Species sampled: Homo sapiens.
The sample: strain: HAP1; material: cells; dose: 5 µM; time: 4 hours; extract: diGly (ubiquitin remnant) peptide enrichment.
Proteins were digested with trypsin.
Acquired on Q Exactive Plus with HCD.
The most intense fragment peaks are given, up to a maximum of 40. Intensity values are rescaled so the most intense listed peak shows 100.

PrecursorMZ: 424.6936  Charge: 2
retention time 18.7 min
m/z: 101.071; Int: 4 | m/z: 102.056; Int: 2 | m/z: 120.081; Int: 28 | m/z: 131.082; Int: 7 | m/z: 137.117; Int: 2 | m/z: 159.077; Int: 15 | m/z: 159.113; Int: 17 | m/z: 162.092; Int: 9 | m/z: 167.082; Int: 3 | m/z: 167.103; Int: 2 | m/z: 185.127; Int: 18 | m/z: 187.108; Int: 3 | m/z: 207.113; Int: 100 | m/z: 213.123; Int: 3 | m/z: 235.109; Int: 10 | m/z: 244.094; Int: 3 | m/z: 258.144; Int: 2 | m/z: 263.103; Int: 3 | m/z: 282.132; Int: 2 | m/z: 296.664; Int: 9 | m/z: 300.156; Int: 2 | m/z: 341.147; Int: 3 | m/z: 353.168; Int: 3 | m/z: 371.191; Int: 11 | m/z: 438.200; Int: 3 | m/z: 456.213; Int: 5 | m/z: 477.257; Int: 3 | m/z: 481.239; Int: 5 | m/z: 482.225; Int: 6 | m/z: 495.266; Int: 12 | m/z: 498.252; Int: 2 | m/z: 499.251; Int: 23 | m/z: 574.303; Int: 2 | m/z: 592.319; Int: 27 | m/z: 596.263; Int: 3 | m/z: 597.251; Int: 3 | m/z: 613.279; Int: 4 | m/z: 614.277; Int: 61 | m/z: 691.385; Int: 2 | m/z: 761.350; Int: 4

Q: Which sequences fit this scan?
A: SFDQADR[Label:13C(6)15N(4)]
Estimated confidence: 99%
Other candidates: nothing close

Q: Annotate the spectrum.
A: Imm-Q at 101.071 | Imm-F at 120.081 | y(1) at 185.127 | a(2) at 207.113 | b(2) at 235.109 | DQ internal at 244.094 | FD internal at 263.103 | y(2) at 300.156 | y(3) at 371.191 | y(4)-H2O at 481.239 | y(4)-NH3 at 482.225 | y(4) at 499.251 | y(5)-H2O at 596.263 | y(5)-NH3 at 597.251 | y(5) at 614.277 | y(6) at 761.350